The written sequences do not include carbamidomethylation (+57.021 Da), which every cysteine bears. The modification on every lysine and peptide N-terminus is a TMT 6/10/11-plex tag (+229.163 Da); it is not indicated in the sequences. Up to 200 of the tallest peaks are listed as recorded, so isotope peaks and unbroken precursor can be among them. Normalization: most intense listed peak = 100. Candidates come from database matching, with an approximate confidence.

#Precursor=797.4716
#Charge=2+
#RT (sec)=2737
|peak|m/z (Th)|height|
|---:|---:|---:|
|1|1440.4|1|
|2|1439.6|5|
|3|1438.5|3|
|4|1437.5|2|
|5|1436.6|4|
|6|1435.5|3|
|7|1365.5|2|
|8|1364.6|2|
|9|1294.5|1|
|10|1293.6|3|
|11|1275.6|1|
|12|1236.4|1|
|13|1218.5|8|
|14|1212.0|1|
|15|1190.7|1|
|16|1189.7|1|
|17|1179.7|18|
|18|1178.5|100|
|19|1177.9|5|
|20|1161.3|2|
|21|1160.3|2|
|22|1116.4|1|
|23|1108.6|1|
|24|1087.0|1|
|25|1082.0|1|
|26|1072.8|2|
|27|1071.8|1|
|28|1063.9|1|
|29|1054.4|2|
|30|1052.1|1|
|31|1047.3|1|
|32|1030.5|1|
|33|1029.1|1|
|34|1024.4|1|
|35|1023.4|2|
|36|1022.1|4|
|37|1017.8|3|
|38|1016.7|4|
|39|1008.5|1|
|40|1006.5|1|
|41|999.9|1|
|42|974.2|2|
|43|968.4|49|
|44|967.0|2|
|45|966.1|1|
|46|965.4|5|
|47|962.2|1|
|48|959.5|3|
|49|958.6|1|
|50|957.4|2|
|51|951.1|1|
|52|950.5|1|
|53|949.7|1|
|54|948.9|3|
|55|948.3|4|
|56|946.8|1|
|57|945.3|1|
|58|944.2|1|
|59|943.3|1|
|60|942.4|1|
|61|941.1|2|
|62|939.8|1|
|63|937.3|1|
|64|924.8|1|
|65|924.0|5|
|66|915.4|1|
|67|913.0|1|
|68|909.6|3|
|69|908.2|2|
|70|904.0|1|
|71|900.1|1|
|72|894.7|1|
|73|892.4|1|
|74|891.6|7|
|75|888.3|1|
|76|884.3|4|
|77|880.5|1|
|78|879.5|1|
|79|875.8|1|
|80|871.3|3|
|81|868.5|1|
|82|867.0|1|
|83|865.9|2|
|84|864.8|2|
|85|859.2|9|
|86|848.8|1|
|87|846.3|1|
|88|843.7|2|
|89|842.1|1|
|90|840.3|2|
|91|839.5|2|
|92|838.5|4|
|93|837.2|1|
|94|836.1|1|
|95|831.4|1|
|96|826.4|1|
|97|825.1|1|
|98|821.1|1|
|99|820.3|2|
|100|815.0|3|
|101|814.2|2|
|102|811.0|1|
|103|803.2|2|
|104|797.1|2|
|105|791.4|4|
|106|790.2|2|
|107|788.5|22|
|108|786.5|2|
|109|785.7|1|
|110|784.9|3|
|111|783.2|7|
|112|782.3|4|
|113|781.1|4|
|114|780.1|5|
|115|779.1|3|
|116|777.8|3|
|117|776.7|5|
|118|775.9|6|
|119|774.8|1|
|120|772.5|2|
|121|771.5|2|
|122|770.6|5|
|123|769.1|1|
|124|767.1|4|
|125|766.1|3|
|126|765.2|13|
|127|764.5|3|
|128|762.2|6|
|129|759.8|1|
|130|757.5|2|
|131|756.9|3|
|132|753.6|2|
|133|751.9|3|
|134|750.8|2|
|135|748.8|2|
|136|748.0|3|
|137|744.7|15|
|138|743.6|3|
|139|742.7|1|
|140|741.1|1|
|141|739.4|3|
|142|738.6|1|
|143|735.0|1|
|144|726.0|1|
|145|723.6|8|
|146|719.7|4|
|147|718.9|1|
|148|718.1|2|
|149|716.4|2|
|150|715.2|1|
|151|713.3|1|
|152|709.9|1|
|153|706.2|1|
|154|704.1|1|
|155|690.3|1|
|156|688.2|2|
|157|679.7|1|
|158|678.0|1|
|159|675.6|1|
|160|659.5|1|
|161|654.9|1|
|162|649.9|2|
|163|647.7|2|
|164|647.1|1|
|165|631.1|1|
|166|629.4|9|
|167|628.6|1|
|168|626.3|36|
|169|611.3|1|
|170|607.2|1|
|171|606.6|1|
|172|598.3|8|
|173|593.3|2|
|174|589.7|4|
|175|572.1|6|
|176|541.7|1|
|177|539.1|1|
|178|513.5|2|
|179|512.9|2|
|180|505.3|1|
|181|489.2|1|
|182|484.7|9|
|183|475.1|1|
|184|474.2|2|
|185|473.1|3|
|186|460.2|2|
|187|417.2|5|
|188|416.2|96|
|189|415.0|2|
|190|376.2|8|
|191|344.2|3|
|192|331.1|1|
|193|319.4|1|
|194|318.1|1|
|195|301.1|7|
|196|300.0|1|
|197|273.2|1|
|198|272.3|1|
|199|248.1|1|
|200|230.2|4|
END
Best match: ADPLPGGQGPVK
ID confidence: high, 99%
Elemental formula: C66[13C]8H122N16[15N]2O20 | Calculated mass: 1592.9292 Da | Error: -0.3 ppm | Bonds covered: 6 of 11 | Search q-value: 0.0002 | Taxon: Mus musculus | Observed mass: 1592.929 Da | Specificity: one end was not made by the enzyme | Order taken from the database: P3-L4, G6-Q8, G9-V11
Assignments:
301.1  b_1
376.2  y_1
416.2  b_2
417.2  b_2 isotope
484.7  y_8++
598.3  a_4
626.3  b_4
629.4  y_4
723.6  b_5
739.4  y_5-H2O
788.5  precursor-H2O++
965.4  b_8
968.4  y_8
1178.5  y_10
1179.7  y_10 isotope
1218.5  b_11
1293.6  y_11
1294.5  y_11 isotope

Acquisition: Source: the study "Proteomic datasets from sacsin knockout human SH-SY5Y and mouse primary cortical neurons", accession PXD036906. The origin of the sample is Mus musculus. Digestion protease: trypsin. Fragmentation was carried out by CID. MS2 resolution: low (0.5 m/z tolerance).